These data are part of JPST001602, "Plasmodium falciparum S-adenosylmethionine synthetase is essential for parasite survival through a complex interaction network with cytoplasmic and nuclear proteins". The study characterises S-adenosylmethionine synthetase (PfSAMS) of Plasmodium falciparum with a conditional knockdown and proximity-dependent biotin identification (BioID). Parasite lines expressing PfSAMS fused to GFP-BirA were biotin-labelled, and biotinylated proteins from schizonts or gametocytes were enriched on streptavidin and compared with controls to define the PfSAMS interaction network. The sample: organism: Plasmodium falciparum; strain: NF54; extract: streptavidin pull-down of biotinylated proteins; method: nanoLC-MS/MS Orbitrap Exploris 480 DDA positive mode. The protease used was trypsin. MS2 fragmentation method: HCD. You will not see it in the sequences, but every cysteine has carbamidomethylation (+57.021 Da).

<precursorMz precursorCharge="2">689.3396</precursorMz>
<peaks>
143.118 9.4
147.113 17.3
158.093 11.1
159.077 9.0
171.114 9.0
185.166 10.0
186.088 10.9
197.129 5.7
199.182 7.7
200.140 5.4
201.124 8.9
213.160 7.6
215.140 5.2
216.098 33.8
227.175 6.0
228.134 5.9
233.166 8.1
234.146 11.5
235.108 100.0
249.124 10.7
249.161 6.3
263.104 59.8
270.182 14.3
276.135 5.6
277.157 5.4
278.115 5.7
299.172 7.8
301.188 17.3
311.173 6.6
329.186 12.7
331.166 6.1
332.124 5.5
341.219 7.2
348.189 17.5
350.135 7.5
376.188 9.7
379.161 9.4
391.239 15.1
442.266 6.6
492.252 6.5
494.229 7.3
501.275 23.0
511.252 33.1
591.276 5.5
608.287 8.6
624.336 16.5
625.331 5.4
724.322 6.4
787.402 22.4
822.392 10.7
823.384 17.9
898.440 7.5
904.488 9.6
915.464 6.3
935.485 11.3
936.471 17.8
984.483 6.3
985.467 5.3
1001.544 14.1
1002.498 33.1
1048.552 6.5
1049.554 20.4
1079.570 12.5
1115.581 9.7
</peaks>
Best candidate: DFLSQYIYNSK, very high
PTMs: none | Observed mass: 1376.665 Da | Order not fixed by the main ion series: D1-F2
Explained peaks: 147.113 = y1; 234.146 = y2; 348.189 = y3; 511.252 = y4; 624.336 = y5; 787.402 = y6; 915.464 = y7; 1002.498 = y8; 1115.581 = y9; 263.104 = b2; 376.188 = b3; 591.276 = b5; 331.166 = y3-NH3; 494.229 = y4-NH3; 898.440 = y7-NH3; 984.483 = y8-H2O; 985.467 = y8-NH3; 235.108 = a2; 201.124 = LS internal; 249.161 = YI-CO internal; 277.157 = YI internal; 278.115 = YN internal; 379.161 = SQY internal
Looks chimeric with: TGGILIVDGCPFK [z=2] - 159.077 = b2; 216.098 = b3; 329.186 = b4; 442.266 = b5; 608.287 = y5; 1048.552 = y9